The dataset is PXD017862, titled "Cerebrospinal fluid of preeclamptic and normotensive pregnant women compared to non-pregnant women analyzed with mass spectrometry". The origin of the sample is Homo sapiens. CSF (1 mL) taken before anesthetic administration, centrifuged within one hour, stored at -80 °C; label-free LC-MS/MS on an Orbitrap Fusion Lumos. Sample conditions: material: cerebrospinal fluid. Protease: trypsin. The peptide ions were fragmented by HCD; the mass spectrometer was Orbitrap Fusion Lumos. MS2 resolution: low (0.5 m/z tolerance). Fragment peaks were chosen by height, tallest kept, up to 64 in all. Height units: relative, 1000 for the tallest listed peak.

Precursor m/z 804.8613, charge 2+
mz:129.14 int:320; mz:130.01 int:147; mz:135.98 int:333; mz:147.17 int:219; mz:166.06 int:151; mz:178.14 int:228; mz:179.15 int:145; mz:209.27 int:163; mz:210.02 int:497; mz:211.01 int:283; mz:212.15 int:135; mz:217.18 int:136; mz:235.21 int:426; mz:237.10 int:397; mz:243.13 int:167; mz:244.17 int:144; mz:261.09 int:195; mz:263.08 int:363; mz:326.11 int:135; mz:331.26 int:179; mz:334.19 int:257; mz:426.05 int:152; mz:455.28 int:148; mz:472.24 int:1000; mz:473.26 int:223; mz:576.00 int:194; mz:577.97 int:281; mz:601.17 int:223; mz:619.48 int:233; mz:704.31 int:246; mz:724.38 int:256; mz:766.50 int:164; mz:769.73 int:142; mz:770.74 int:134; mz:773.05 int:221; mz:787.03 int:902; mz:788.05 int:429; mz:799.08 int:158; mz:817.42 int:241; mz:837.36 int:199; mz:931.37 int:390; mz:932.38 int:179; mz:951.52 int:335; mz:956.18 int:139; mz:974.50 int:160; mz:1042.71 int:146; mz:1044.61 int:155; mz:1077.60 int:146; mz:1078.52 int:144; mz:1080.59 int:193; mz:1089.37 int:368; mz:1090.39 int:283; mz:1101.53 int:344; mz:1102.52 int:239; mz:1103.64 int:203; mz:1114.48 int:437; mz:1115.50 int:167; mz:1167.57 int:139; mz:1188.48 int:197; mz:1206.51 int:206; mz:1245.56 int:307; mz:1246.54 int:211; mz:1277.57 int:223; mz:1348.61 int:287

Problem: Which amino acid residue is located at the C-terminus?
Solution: Residue: lysine (K).

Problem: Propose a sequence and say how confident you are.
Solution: LCM[+15.9949]GSGLNLCEPNNK
Match probability: 99%

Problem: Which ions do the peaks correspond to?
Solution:
129.14	y1-18
147.17	y1
217.18	b2
243.13	y2-18
261.09	y2
455.28	y4-17
472.24	y4
473.26	y4 M+1
601.17	y5
704.31	y6
817.42	y7
931.37	y8
932.38	y8 M+1
1044.61	y9
1101.53	y10
1102.52	y10 M+1
1188.48	y11
1206.51	a12
1245.56	y12
1246.54	y12 M+1
1348.61	b13

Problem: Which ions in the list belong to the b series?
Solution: b2 and b13.

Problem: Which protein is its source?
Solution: Serotransferrin (TF, P02787), residues 516 to 530.

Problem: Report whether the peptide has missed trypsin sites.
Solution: Zero missed sites.